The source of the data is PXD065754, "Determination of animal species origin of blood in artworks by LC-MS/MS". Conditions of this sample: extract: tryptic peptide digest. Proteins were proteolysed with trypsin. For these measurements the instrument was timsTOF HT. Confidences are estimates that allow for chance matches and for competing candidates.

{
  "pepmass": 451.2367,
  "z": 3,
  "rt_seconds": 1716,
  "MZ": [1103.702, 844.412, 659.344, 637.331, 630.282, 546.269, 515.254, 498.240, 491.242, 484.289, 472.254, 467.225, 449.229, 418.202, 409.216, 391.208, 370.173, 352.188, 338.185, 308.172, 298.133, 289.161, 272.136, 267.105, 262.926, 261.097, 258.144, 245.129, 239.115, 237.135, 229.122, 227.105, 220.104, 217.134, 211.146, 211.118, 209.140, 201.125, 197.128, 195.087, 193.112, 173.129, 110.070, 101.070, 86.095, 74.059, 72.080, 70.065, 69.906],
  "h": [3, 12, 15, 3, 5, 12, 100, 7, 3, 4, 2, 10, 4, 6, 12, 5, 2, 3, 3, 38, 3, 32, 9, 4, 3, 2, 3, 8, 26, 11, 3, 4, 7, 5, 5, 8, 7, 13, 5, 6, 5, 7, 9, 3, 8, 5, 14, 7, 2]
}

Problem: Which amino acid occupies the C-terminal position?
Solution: That is arginine (R).

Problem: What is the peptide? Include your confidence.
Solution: TVAVHTLDPENR (confidence 0.99)

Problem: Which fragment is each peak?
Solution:
- 515.254: y4
- 308.172: AVH internal
- 289.161: y2
- 239.115: HT internal
- 72.080: immonium V
- 201.125: b2
- 844.412: y7
- 409.216: AVHT internal
- 237.135: VH internal
- 467.225: HTLD internal
- 110.070: immonium H
- 272.136: y2-NH3
- 211.118: HT-CO internal
- 86.095: immonium L/I
- 70.065: immonium P
- 173.129: a2
- 209.140: VH-CO internal
- 418.202: y3
- 630.282: y5
- 74.059: a1
- 491.242: y8^2

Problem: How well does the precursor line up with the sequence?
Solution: Referenced to the computed m/z of 451.2370, the error is -0.7 ppm.